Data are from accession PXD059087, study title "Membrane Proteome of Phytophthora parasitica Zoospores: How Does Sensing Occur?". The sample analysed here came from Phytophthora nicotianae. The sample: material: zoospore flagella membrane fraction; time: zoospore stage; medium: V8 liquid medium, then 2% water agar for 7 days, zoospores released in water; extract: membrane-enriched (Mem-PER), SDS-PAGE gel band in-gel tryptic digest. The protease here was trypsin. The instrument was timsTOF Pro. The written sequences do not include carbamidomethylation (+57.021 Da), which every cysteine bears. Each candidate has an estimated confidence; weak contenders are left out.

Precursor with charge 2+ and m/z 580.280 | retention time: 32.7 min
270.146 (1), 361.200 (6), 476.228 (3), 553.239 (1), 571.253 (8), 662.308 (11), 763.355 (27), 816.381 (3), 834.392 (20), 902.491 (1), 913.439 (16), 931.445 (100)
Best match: DLPATWDWR
Estimated probability: 99%
Modified residues: none
Explained intensity: 99%
Cleavage: one end was not made by the enzyme
Stretches of unproven order: D1-L2, W8-R9
Fragment assignments:
int(PAT)	270.146
y2	361.200
y3	476.228
int(PATWD)	571.253
y4	662.308
y5	763.355
y6-H2O	816.381
y6	834.392
y7-H2O	913.439
y7	931.445